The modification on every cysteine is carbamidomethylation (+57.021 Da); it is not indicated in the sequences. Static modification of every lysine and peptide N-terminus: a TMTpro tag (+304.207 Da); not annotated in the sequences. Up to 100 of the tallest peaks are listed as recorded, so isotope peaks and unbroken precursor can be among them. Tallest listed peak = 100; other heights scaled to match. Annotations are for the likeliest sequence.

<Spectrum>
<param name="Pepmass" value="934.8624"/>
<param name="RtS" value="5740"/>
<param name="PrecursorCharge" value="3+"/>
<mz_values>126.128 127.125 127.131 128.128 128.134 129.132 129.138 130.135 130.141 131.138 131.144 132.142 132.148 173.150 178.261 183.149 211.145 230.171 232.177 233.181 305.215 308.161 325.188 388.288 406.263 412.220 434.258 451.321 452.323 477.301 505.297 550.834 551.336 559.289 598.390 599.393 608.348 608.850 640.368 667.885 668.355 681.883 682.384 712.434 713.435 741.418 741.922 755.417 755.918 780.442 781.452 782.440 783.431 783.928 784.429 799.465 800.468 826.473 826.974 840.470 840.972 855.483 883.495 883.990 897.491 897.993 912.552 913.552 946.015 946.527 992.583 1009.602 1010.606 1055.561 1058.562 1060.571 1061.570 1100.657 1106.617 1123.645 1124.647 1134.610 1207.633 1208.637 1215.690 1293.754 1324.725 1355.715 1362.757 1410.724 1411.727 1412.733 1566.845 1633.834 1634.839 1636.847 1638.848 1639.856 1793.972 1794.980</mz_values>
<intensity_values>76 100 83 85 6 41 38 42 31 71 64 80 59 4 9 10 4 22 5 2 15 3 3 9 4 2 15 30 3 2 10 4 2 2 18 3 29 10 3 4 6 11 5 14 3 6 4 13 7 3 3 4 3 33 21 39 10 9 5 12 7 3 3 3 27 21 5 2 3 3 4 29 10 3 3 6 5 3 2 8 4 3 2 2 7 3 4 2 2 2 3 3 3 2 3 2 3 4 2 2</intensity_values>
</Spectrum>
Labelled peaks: 451.321 [y1], 598.390 [y2], 712.434 [y3], 799.465 [y4], 912.552 [y5], 1009.602 [y6], 1123.645 [y7], 1293.754 [y9], 434.258 [b1], 505.297 [b2], 668.355 [b3], 1100.657 [b4], 550.834 [b4^2+], 1215.690 [b5], 608.348 [b5^2+], 1362.757 [b6], 681.883 [b6^2+], 755.417 [b7^2+], 1566.845 [b8], 783.928 [b8^2+], 840.470 [b9^2+], 1793.972 [b10], 897.491 [b10^2+], 946.015 [b11^2+], 781.452 [y4-18], 782.440 [y4-17], 992.583 [y6-17], 1106.617 [y7-17], 406.263 [a1], 477.301 [a2], 640.368 [a3], 183.149 [internal PI-28], 211.145 [internal PI], 325.188 [internal INP], 412.220 [internal NPIS], 559.289 [internal PISNF], 305.215 [whole tag], 126.128 [tag reporter], 127.125 [tag reporter], 127.131 [tag reporter], 128.128 [tag reporter], 128.134 [tag reporter], 129.132 [tag reporter], 129.138 [tag reporter], 130.135 [tag reporter], 130.141 [tag reporter], 131.138 [tag reporter], 131.144 [tag reporter], 132.142 [tag reporter], 132.148 [tag reporter], 452.323 [y1 iso1], 551.336 [b4^2+ iso1], 599.393 [y2 iso1], 608.850 [b5^2+ iso1], 682.384 [b6^2+ iso1], 713.435 [y3 iso1], 755.918 [b7^2+ iso1], 784.429 [b8^2+ iso1], 800.468 [y4 iso1], 840.972 [b9^2+ iso1], 897.993 [b10^2+ iso1], 913.552 [y5 iso1], 1010.606 [y6 iso1], 1124.647 [y7 iso1], 1794.980 [b10 iso1]
ID: EAYKDFFGINPISNFK, probability 0.99
Modifications: only the fixed ones
Error: +2.8 ppm
Cleavages seen: 15 of 15
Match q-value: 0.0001
Protein's organism: Mus musculus

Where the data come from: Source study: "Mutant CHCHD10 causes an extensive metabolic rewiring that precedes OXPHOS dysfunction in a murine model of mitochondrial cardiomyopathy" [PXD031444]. Species of origin: Mus musculus. Digest: trypsin. Instrument = Orbitrap Fusion Lumos; fragmentation = HCD.